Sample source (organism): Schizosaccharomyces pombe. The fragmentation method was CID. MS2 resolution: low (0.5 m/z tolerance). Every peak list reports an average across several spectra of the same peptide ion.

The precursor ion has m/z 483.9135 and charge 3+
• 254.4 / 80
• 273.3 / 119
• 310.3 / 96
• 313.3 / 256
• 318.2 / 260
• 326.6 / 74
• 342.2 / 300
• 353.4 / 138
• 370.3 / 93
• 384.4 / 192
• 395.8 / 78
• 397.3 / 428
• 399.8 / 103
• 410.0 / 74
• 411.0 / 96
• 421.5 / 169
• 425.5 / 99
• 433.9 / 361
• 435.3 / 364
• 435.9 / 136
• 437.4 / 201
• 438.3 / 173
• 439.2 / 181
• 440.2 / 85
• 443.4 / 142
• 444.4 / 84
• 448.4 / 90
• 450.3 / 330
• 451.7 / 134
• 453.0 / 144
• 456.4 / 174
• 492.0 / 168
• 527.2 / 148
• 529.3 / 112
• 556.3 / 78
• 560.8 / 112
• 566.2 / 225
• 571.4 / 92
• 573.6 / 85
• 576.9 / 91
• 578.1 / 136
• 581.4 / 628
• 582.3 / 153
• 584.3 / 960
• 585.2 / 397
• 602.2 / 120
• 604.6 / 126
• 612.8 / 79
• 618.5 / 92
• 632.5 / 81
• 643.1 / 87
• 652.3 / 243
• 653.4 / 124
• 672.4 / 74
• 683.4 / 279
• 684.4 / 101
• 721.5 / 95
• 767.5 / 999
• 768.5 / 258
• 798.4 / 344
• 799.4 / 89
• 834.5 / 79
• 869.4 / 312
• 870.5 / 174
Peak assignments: {"310.3": "y2+", "397.3": "y3+", "581.4": "y5+", "326.6": "y6++", "767.5": "y7+", "384.4": "y7++", "433.9": "y8++", "584.3": "b5+", "683.4": "b6+", "342.2": "b6++", "798.4": "b7+", "399.8": "b7++", "869.4": "b8+", "435.3": "b8++", "492.0": "b9++", "450.3": "y4-H2O+", "556.3": "a5+", "652.3": "b12++ or y6+", "582.3": "y5+ M+1", "585.2": "b5+ M+1", "684.4": "b6+ M+1", "768.5": "y7+ M+1", "799.4": "b7+ M+1", "870.5": "b8+ M+1"}
Sequence: YGSYIVDALASYK (99%)
Formula: C68H100N14O21
Calculated monoisotopic mass: 1448.7187 Da
Bonds covered: 7 of 12
Protein match: Acetyl-CoA carboxylase (cut6, P78820)
Location: 2010-2022
Organism: Schizosaccharomyces pombe
Residues whose order the peaks leave open: Y1-I5, Y12-K13